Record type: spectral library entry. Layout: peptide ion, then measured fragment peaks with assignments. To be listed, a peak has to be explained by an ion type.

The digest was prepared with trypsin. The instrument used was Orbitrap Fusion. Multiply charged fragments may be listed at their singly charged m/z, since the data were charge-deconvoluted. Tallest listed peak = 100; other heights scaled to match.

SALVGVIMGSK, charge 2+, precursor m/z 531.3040
MZ 129.102 INT 26 (y1-H2O)
MZ 130.086 INT 14 (y1-NH3)
MZ 131.082 INT 58 (a2)
MZ 147.113 INT 30 (y1)
MZ 159.076 INT 61 (b2)
MZ 244.166 INT 19 (a3)
MZ 270.181 INT 16 (int(LVG))
MZ 272.161 INT 81 (b3)
MZ 291.168 INT 29 (y3)
MZ 422.205 INT 23 (y4)
MZ 535.289 INT 21 (y5)
MZ 634.363 INT 19 (y6)
MZ 691.381 INT 100 (y7)
MZ 790.446 INT 31 (y8)
Match confidence: very high, 99%